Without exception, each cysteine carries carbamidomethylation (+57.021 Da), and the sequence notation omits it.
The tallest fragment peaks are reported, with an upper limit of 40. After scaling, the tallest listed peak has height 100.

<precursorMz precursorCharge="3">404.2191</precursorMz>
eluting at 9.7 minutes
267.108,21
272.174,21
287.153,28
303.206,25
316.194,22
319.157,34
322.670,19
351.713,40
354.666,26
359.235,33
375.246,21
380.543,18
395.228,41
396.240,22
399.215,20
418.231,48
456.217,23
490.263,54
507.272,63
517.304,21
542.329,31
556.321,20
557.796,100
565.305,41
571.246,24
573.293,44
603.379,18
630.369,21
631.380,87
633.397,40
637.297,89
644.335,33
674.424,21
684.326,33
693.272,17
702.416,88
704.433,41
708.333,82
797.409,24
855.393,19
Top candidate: AKDVIIDHN[Deamidated]GK
Estimated confidence: medium
Fragment matches: 319.157 y3; 399.215 y7^2; 456.217 y4; 571.246 y5; 684.326 y6; 797.409 y7

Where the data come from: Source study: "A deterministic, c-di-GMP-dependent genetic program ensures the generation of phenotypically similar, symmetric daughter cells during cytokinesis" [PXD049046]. Origin (species): Myxococcus xanthus. Conditions of this sample: material: cells; treatment: biotin 100 µM and cephalexin 35 µg/ml; time: 4 h; medium: 1% CTT liquid medium; extract: streptavidin enrichment of biotinylated proteins, on-bead tryptic digest. The proteins were cleaved with trypsin. Fragmentation by HCD; spectra measured on Orbitrap Exploris 480.